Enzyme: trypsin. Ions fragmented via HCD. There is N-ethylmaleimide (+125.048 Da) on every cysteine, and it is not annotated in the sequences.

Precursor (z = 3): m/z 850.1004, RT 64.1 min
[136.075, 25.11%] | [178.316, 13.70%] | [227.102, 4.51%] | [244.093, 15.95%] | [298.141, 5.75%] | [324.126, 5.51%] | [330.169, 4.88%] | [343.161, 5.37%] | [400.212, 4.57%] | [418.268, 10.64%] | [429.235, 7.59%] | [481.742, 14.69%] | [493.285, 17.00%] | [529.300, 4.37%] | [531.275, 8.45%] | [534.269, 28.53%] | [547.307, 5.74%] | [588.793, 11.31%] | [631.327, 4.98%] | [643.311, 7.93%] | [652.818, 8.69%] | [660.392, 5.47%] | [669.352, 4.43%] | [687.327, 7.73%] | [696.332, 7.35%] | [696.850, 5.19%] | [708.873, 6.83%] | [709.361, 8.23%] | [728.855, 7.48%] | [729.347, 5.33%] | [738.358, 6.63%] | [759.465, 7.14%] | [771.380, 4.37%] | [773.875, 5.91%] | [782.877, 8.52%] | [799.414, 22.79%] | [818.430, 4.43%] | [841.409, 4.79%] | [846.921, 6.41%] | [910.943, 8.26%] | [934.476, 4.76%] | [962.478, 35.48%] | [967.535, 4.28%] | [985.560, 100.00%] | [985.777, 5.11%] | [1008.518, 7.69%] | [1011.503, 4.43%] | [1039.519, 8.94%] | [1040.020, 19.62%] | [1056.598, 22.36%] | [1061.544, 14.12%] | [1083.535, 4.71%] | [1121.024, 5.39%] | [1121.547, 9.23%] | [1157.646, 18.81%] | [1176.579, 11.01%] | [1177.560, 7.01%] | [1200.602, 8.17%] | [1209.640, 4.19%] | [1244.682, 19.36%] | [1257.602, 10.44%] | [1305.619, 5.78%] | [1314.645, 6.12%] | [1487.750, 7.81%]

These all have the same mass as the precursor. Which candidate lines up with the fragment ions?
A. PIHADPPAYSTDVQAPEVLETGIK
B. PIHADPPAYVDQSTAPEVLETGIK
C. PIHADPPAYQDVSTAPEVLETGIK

Answer B: PIHADPPAYVDQSTAPEVLETGIK. Matched b and y ion counts: 13 for A, 22 for B and 17 for C.

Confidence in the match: 0.99
Labelled peaks: 136.075 imm Y | 227.102 int. PE | 244.093 int. DQ | 298.141 int. APE | 343.161 int. VDQ | 400.212 b8^2+ | 418.268 y4 | 481.742 b9^2+ | 493.285 y9^2+ | 529.300 y5-H2O | 531.275 b10^2+ | 534.269 b5 | 547.307 y5 | 588.793 b11^2+ | 631.327 b6 | 643.311 int. PPAYVD | 652.818 b12^2+ | 660.392 y6 | 669.352 int. PEVLET | 687.327 b13-H2O^2+ | 696.332 b13^2+ | 738.358 b14-NH3^2+ | 759.465 y7 | 773.875 b15-NH3^2+ | 799.414 b8 | 934.476 a9 | 962.478 b9 | 967.535 y9-H2O | 985.560 y9 | 1056.598 y10 | 1061.544 b10 | 1157.646 y11 | 1176.579 b11 | 1244.682 y12 | 1487.750 y14